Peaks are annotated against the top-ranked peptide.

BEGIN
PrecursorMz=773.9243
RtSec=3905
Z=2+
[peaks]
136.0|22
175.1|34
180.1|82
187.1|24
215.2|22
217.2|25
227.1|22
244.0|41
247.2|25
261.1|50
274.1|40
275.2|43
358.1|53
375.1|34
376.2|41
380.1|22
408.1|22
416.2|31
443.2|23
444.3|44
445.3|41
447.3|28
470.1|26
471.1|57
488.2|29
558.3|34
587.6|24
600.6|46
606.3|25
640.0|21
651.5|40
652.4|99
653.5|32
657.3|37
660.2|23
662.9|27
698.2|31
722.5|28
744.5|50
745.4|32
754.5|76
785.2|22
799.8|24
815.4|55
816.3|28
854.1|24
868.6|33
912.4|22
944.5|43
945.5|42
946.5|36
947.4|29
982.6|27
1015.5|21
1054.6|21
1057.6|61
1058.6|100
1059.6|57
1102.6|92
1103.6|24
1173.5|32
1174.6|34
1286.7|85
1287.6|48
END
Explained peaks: 1102.6 is y_10 | 1286.7 is y_12 | 754.5 is y_7 | 261.1 is b_2 | 1287.6 is y_12 13C | 274.1 is y_2 | 657.3 is y_6 | 175.1 is y_1 | 868.6 is y_8 | 1173.5 is y_11 | 416.2 is y_4 | 587.6 is y_11 2+ | 1103.6 is y_10 13C | 1015.5 is y_9
Possible identities:
* IM[Oxidation]LASFNPQLAAVR 99%
Modifications: oxidation on M2 | Intensity explained: 25% | Backbone bonds with an ion: 10 of 13 | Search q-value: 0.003 | Order taken from the database: I1-M2, Q9-L10

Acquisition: The digesting enzyme was trypsin. Instrument: Orbitrap Fusion; fragmentation: HCD. Fragment m/z values are accurate only to about 0.5.